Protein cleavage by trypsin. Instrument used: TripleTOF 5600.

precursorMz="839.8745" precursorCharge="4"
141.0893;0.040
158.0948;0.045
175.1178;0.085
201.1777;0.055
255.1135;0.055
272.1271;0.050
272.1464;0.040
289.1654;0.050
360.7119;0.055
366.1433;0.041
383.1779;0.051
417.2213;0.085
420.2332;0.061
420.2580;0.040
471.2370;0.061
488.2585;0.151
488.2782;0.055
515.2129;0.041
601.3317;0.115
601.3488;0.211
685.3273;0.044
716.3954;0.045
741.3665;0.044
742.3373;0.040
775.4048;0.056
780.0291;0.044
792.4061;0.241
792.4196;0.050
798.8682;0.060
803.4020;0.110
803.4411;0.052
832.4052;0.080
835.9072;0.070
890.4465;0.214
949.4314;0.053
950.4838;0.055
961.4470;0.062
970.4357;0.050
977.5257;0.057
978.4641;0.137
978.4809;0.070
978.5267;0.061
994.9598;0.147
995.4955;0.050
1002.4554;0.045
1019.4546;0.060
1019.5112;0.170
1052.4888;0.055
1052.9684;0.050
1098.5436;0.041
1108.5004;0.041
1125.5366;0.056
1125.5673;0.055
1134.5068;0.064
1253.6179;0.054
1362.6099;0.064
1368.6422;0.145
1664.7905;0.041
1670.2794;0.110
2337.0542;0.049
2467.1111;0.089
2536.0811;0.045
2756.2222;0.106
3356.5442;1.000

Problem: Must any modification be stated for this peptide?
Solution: Yes - an iTRAQ 8-plex tag on the N-terminus.

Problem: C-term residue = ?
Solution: Arginine, R.

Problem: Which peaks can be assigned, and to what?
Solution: y1-NH3+ 158.09 | y1+ 175.12 | y2+ 289.17 | y3+ 417.22 | b1+ 420.23 | y4-NH3+ 471.24 | y4+ 488.26 | y5+ 601.35 | b4-NH3+ 775.40 | b17+++ 780.03 | b4+ 792.42 | b11++ 798.87 | y7+ 803.40 | b5-NH3+ 832.41 | y8+ 890.45 | a6+ 950.48 | b6-NH3+ 961.45 | b6+ 978.48 | y17++ 994.96 | y9-NH3+ 1002.46 | y18++ 1052.49 | b7+ 1125.54 | y10+ 1134.51 | b8+ 1253.62 | y12+ 1362.61 | b9+ 1368.64 | b18+ 2467.11 | b19-H2O+ 2536.08 | b21+ 2756.22 | parent+ 3356.54

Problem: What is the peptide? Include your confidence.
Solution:
* (+304.21)-DRTDGEFQDNNLRENNDESSDIAQNR | confident

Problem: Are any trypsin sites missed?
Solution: Yes, 2: after R2 and R13.

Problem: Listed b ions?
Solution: b1, b4, b6, b7, b8, b9, b11, b17, b18 and b21.

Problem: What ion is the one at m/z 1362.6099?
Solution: The peak at m/z 1362.6099 is assigned to y12+, which represents the last 12 residues (NNDESSDIAQNR), charge 1+.

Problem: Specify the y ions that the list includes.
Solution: y1, y2, y3, y4, y5, y7, y8, y10, y12, y17 and y18.